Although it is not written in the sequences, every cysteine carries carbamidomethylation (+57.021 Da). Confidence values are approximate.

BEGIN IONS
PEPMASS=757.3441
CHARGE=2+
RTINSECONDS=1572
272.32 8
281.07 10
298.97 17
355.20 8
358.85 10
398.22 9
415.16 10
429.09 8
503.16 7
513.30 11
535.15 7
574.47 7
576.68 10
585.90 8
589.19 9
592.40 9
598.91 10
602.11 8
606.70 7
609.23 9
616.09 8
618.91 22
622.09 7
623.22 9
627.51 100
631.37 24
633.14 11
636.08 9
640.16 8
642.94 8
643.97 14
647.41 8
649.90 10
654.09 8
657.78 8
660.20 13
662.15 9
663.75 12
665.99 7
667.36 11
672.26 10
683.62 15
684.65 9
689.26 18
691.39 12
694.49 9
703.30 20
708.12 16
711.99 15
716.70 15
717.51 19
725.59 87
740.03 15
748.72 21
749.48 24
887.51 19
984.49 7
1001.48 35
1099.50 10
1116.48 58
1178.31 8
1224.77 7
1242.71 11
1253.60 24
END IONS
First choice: M(ox)LHDNQQGSSQPR 99%
Calculated mass: 1512.6739 Da; Precursor error: -0.2 ppm; Share of listed intensity explained: 34%; Stretches of unproven order: M1-L2, S9-Q11, P12-R13
Ions assigned: 627.51: y11++, 1116.48: y10, 1001.48: y9, 631.37: y6, 1253.60: y11, 887.51: y8, 1242.71: b11, 513.30: b4, 1099.50: y10-NH3, 398.22: b3, 609.23: b5-H2O, 272.32: y2, 984.49: y9-NH3, 574.47: y5

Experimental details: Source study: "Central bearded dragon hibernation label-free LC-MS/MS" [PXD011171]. In terms of species, the sample is from Pogona vitticeps. Digestion was done with trypsin. Which instrument? Orbitrap Fusion Lumos. Low-resolution MS/MS; allow 0.5 m/z on fragment masses.